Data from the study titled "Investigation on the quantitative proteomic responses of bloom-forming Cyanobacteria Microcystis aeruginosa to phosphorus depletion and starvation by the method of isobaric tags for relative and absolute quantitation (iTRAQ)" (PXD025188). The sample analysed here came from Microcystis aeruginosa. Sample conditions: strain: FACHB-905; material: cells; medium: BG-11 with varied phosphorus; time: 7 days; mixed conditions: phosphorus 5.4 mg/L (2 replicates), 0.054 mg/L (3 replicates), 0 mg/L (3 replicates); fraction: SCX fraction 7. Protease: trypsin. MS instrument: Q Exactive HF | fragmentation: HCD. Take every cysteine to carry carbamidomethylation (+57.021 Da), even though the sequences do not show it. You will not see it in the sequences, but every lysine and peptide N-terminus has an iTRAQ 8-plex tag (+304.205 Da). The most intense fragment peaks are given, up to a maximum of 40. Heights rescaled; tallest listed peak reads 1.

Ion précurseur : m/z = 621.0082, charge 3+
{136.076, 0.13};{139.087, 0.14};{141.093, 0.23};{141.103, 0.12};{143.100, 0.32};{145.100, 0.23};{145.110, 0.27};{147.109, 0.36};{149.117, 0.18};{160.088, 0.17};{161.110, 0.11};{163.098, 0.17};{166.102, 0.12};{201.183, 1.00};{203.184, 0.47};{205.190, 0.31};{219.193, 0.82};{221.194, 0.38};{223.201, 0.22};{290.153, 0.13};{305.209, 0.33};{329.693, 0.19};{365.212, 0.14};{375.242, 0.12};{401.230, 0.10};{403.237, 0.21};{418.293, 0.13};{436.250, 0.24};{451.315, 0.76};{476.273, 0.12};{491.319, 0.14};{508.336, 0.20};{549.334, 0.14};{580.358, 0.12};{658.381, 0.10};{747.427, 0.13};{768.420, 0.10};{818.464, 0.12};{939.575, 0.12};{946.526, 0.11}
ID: GNLSAAAGFGMEK
How sure: firm
Could also be: none close
Bonds covered: 7 of 12 | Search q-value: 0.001 | Species: Microcystis aeruginosa | Precursor neutral mass: 1860.003 Da | Order not shown by the fragments: G1-N2, L3-A5, A7-G8, G10-M11
Ion assignments: [(305.209, "cleaved tag"), (451.315, "y1"), (476.273, "b2"), (580.358, "y2"), (658.381, "b4-H2O"), (747.427, "b5"), (768.420, "y4"), (818.464, "b6"), (946.526, "b8")]